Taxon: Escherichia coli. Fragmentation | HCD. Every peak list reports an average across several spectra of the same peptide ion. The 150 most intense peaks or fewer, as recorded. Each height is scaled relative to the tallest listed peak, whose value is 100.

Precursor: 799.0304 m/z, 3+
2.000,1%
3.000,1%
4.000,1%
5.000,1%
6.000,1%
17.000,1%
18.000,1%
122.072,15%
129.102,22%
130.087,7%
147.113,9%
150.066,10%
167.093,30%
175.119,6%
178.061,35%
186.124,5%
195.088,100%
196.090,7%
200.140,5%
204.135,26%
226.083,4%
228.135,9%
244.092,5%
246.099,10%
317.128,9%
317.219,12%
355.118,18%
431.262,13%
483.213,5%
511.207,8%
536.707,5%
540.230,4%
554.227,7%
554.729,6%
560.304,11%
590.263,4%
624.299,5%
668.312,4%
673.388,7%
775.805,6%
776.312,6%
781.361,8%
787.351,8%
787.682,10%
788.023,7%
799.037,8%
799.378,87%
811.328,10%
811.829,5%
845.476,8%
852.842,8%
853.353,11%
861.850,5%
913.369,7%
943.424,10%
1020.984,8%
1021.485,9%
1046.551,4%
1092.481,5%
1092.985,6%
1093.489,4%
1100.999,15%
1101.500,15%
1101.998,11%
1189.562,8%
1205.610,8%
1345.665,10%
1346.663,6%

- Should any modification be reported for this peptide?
  Yes, the following: carbamidomethylation on C3 and carbamidomethylation on C7.

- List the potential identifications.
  {"GHC[Carbamidomethyl]GVLC[Carbamidomethyl]EHGVDNDATLENLGK": 0.99}

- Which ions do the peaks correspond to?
  129.102 (y1-H2O); 130.087 (y1-NH3); 147.113 (y1); 167.093 (a2); 178.061 (b3^2); 186.124 (y2-H2O); 195.088 (b2); 196.090 (b2 iso1); 200.140 (int NL-CO); 204.135 (y2); 226.083 (int EN-H2O); 228.135 (int NL); 244.092 (int EN); 317.128 (int C[Carbamidomethyl]GV); 317.219 (y3); 355.118 (b3); 431.262 (y4); 483.213 (a5); 511.207 (b5); 540.230 (int LC[Carbamidomethyl]EH); 554.227 (b10^2); 554.729 (b10^2 iso1); 560.304 (y5); 624.299 (b6); 673.388 (y6); 775.805 (b14^2); 776.312 (b14^2 iso1); 799.037 (precursor^3); 811.328 (b15^2); 811.829 (b15^2 iso1); 845.476 (y8); 852.842 (b16-H2O^2); 853.353 (b16-NH3^2); 861.850 (b16^2); 913.369 (b8); 1020.984 (y19^2); 1021.485 (y19^2 iso1); 1092.481 (y20-NH3^2); 1092.985 (y20-NH3^2 iso1); 1093.489 (y20-NH3^2 iso2); 1100.999 (y20^2); 1101.500 (y20^2 iso1); 1101.998 (y20^2 iso2); 1189.562 (y11); 1345.665 (y13); 1346.663 (y13 iso1)

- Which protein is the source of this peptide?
  Delta-aminolevulinic acid dehydratase (hemB, P0ACB2), residues 128 to 149.